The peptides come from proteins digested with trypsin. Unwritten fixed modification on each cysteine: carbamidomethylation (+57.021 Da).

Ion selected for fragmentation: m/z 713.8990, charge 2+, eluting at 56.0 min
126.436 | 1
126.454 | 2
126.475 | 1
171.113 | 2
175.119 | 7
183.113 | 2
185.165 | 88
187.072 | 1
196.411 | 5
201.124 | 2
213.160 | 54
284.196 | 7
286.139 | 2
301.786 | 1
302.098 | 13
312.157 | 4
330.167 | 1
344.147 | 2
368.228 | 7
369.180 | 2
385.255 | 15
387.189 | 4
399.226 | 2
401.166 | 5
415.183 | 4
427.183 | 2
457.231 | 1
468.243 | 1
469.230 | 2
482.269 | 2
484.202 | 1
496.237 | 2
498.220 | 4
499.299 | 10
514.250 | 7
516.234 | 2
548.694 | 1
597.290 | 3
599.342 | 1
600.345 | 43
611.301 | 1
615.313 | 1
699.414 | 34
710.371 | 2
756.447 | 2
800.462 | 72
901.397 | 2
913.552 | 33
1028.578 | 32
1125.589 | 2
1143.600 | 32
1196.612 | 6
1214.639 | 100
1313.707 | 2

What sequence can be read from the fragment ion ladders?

The neutral mass is 1425.783 Da for the 2+ precursor at m/z 713.8990.

The y ladder begins at 19.018 (water plus a proton) and is read from the C-terminus:
y1 175.119: +156.101 = R
y3 385.255: +210.136 = maybe L/I + P; order not shown
y4 499.299: +114.044 = N
y5 600.345: +101.046 = T
y6 699.414: +99.069 = V
y7 800.462: +101.048 = T
y8 913.552: +113.090 = L/I
y9 1028.578: +115.026 = D
y10 1143.600: +115.022 = D
y11 1214.639: +71.039 = A
y12 1313.707: +99.068 = V
Last y ion to MH+: 113.08 = L/I

We read the b series from the N-terminus, starting from a proton (1.007):
b2 213.160: +212.153 = maybe L/I + V; order not shown
b3 284.196: +71.036 = A
b4 399.226: +115.030 = D
b5 514.250: +115.024 = D

From these steps alone: LVADDLTVTN(210.136 Da)R. Any L could be I.

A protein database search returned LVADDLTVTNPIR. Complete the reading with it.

210.136 = PI (calculated 210.137)
Total: 1425.783 Da calculated, 1425.783 Da from the precursor.

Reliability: 99%
Peak annotations:
ion	m/z
y11	1214.639
a2	185.165
y7	800.462
b2	213.160
y5	600.345
y6	699.414
y8	913.552
y9	1028.578
y10	1143.600
y3	385.255
internal-ADD	302.098
y4	499.299
y1	175.119
b5	514.250
b3	284.196
y3-NH3	368.228
internal-VADD	401.166
internal-ADDL	415.183
internal-DLT-H2O	312.157
internal-TV	201.124
internal-TV-H2O	183.113
b4	399.226
y4-NH3	482.269
b7-H2O	710.371
internal-VAD	286.139
y12	1313.707
internal-VA	171.113
b5-H2O	496.237
internal-DDL	344.147
y10-H2O	1125.589
internal-DLT	330.167
internal-AD	187.072